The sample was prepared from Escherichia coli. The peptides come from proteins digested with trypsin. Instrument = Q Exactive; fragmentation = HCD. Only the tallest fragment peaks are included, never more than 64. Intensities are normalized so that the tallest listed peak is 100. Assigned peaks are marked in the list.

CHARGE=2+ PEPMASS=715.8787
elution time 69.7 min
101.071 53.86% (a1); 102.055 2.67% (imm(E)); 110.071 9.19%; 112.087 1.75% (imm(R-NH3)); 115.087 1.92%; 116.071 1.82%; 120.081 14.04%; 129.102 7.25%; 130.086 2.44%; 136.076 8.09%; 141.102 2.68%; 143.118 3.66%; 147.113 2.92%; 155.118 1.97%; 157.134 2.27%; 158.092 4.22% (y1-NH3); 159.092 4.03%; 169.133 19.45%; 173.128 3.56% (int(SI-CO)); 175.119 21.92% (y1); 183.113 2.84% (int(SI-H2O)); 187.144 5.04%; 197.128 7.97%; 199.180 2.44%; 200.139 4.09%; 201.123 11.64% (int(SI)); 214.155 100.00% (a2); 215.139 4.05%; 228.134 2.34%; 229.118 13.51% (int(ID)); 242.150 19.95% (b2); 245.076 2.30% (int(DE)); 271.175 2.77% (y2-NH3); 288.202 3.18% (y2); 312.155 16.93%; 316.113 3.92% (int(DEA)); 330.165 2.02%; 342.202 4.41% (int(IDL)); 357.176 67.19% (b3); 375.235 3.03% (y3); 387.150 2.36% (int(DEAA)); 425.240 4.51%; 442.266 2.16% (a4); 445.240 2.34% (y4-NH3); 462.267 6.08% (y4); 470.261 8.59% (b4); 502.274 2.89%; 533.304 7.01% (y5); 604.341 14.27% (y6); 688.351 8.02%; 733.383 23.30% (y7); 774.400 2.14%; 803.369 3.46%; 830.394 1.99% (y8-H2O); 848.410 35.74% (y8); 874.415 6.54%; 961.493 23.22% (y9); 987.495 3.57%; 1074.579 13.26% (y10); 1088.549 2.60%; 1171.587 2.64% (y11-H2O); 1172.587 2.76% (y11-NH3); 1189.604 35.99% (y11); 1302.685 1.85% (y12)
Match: [Carbamidomethyl]-AIDLIDEAASSIR [fair, 80%]